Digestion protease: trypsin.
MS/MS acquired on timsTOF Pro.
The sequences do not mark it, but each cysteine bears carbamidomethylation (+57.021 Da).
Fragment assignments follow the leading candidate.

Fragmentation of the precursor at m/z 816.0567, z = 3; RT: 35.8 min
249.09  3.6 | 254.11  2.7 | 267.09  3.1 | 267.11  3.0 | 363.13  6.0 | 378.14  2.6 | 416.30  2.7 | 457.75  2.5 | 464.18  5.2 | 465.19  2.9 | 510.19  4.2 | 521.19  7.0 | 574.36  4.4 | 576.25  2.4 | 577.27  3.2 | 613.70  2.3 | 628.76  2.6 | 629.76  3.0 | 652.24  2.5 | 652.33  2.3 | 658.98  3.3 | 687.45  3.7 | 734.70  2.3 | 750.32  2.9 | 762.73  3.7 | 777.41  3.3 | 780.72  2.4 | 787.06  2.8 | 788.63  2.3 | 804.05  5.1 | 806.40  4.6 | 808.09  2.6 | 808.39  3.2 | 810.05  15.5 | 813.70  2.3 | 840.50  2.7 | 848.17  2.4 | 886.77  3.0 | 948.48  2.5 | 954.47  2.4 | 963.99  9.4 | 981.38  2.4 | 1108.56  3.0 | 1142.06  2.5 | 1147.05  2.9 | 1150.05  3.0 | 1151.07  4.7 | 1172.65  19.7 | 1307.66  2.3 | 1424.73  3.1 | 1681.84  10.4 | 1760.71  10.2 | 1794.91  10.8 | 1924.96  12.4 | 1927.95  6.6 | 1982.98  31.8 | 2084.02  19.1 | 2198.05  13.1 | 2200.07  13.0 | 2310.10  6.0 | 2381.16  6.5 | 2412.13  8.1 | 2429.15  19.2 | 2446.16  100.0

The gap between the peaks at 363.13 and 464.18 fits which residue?
The peaks are 101.05 apart, matching threonine (T) with residue mass 101.05.

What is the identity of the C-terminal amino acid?
Arginine [R].

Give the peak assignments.
- 249.09: b2
- 363.13: b3
- 416.30: y3
- 464.18: b4
- 521.19: b5
- 574.36: y5
- 628.76: b12-H2O(2+)
- 652.24: b6
- 687.45: y6
- 750.32: b14(2+)
- 810.05: prec-H2O(3+)
- 954.47: y17-H2O(2+)
- 1150.05: y21(2+)
- 1172.65: y10
- 1424.73: y12
- 1681.84: y15
- 1794.91: y16
- 1982.98: y18
- 2084.02: y19
- 2198.05: y20
- 2446.16: prec

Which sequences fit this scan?
M(+15.99)TNTGMLAGEHDPQEMIASLKR, 0.99